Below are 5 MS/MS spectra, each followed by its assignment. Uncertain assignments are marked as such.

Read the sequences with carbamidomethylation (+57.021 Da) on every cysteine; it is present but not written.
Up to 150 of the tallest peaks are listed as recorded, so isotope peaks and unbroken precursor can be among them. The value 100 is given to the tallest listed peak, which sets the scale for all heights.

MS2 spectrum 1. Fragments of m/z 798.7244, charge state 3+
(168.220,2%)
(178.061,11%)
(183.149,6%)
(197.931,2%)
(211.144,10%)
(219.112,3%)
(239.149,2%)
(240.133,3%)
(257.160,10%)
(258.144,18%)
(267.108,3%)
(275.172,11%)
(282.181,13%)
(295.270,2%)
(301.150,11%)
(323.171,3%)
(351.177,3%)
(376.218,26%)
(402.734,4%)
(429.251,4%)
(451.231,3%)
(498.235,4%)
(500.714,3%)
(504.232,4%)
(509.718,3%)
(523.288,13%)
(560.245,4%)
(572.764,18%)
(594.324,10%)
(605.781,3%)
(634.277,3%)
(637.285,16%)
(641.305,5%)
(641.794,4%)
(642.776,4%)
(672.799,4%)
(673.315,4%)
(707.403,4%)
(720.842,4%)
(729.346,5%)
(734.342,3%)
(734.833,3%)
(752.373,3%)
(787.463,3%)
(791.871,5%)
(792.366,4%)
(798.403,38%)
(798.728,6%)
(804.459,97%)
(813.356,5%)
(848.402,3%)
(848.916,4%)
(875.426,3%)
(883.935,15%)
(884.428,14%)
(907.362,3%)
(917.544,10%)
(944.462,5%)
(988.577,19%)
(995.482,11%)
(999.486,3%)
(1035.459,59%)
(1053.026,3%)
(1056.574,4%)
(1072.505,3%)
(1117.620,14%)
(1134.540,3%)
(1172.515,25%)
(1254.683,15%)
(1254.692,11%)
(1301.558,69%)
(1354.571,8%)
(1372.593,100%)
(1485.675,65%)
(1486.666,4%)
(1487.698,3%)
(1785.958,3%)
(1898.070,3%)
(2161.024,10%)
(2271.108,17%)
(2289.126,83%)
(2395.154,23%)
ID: none found

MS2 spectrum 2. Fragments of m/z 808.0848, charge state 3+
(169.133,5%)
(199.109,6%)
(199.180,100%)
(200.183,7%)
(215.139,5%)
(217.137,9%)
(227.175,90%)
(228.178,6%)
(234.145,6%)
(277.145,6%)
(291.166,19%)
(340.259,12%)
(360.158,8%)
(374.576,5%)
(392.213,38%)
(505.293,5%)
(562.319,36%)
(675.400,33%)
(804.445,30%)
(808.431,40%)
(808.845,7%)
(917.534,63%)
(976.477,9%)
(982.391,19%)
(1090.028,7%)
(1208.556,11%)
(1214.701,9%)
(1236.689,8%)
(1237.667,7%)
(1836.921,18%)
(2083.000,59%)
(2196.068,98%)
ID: ILLMDLNEEDPTVLELGITGSK + a sodium ion in place of a proton (+21.982 Da) (site open)
Posterior probability: 0.90
Other contenders: nothing close
From protein: Serum paraoxonase/arylesterase 1 (PON1, P27169)
Annotated peaks:
* 199.180 = a2
* 2196.068 = y20
* 227.175 = b2
* 917.534 = y9
* 2083.000 = y19
* 392.213 = y4
* 562.319 = y6
* 675.400 = y7
* 804.445 = y8
* 291.166 = y3
* 1836.921 = y17
* 340.259 = b3
* 1208.556 = b10
* 1214.701 = y12
* 976.477 = y18^2
* 360.158 = internal LMD
* 200.183 = a2 iso1
* 1090.028 = y20-17^2
* 234.145 = y2
* 199.109 = internal PT
* 228.178 = b2 iso1
* 505.293 = y5
* 215.139 = internal IT

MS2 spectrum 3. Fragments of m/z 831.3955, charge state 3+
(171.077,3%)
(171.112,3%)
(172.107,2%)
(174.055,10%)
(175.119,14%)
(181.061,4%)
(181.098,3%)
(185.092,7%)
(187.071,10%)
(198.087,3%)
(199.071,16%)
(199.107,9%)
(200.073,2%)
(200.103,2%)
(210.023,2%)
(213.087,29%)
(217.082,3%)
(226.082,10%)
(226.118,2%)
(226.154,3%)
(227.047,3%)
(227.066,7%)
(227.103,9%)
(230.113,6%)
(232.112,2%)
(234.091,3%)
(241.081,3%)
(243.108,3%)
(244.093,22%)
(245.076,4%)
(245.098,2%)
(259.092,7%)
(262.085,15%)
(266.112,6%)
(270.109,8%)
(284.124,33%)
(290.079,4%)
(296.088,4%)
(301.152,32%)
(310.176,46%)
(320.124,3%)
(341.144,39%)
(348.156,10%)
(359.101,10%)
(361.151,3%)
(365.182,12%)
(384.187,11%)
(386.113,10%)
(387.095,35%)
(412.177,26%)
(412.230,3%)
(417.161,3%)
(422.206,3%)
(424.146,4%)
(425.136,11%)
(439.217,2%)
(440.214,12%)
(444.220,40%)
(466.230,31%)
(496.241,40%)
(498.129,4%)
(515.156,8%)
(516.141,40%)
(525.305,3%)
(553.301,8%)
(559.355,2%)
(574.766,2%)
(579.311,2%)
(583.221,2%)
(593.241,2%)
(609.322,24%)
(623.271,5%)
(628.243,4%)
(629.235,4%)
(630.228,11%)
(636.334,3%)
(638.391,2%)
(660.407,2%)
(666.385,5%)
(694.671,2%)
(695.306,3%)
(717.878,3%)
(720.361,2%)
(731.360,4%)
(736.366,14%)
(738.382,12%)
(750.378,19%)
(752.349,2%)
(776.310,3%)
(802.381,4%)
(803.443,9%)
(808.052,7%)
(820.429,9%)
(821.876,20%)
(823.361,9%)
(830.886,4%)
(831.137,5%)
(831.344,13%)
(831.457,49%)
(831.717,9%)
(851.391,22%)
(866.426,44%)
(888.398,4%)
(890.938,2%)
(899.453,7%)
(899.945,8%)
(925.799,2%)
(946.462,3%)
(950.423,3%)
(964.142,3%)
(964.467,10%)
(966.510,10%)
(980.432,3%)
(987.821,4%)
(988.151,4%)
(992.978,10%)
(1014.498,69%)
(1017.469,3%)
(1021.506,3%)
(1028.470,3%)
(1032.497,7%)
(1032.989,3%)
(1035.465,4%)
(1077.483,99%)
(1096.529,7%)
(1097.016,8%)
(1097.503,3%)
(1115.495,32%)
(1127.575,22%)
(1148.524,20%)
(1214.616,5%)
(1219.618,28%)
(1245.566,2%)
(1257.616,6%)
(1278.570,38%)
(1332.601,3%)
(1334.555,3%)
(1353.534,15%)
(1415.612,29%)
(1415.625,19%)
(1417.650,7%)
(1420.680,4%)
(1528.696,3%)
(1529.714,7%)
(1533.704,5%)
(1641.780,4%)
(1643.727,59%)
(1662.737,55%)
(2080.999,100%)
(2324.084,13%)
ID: APDQPGEGVLLHYSYDNGITW(diox)K
Posterior probability: 0.90
Other contenders: nothing close
Calculated mass: 2491.1656 Da; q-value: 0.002; From protein: Reelin (RELN, P78509)
Annotated peaks:
* 2080.999 = y18
* 341.144 = internal PDQ
* 1278.570 = y10
* 284.124 = b3
* 1115.495 = y9
* 466.230 = y3
* 412.177 = b4
* 851.391 = b9
* 244.093 = internal GEG
* 750.378 = y6
* 1415.625 = y11
* 2324.084 = y20
* 440.214 = internal PGEGV
* 365.182 = y2
* 384.187 = a4
* 226.082 = internal GEG-18
* 348.156 = y2-17
* 964.467 = b10
* 553.301 = internal PGEGVL
* 1096.529 = y19-17^2
* 1032.497 = y18-17^2
* 899.453 = y15^2
* 266.112 = b3-18
* 1214.616 = b12
* 1641.780 = y13
* 1028.470 = y8
* 695.306 = b7
* 946.462 = b10-18
* 636.334 = y5
* 1528.696 = y12
* 579.311 = y4
* 245.098 = internal GEG iso1
* 890.938 = y15-17^2

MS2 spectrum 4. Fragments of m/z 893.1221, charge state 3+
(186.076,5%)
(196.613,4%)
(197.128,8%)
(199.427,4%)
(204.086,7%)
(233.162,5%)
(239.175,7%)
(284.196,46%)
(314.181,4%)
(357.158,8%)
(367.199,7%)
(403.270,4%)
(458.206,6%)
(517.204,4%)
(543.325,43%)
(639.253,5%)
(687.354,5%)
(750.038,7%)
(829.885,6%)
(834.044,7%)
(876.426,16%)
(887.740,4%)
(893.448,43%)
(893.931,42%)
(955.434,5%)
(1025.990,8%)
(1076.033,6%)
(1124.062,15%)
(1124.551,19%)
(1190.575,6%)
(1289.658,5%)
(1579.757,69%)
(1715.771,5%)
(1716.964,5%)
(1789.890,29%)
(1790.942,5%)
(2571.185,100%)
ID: GLLFPVCTPLPVEGELCHDPASRL
Posterior probability: 0.90
Other contenders: nothing close
Calculated mass: 2676.3404 Da; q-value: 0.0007; From protein: Dickkopf-related protein 3 (DKK3, Q9UBP4)
Annotated peaks:
* 1579.757 = y14
* 284.196 = b3
* 543.325 = y5
* 1789.890 = y16
* 1124.062 = y20^2
* 357.158 = internal PVC
* 1025.990 = y18^2
* 197.128 = internal PV
* 458.206 = internal PVCT
* 955.434 = y8

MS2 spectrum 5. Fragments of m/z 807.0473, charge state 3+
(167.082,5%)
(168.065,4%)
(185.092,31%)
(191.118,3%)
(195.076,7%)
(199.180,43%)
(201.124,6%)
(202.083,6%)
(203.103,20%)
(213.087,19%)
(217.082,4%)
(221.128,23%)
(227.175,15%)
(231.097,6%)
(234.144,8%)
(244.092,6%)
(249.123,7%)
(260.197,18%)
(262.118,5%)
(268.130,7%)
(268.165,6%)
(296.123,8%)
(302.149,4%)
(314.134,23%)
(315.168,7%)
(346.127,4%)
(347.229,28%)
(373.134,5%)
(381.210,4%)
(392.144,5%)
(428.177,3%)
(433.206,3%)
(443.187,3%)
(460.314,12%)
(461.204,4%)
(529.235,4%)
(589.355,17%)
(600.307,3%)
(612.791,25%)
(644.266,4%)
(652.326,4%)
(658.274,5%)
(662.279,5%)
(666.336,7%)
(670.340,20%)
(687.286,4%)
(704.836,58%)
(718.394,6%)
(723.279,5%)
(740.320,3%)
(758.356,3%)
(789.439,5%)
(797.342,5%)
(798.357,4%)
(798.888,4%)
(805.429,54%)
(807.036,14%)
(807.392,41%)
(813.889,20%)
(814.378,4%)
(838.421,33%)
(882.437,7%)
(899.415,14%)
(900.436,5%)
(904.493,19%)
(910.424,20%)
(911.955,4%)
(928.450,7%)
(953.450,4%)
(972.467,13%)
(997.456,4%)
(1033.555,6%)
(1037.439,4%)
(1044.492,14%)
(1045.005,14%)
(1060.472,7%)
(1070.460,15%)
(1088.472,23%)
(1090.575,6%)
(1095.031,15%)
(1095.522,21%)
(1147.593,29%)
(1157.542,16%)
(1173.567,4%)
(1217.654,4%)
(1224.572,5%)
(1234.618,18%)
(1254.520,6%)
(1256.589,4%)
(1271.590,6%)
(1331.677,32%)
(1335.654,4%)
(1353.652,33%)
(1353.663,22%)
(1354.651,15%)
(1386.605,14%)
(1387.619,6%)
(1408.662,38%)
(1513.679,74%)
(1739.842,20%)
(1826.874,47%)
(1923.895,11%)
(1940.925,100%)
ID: no confident match

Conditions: Organism(s): Homo sapiens. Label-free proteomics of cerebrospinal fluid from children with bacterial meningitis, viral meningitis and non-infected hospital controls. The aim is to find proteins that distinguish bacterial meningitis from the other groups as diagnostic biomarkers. CSF 50 ul, RapigestSF denaturation, DTT reduction, IAM alkylation, overnight trypsin digestion, desalting; nanoLC (EASY-nLC 1000) Q Exactive Plus, 120 min gradient, DDA HCD. Proteins were digested with trypsin. Fragment peaks have been charge-reduced to 1+ wherever their charge could be determined.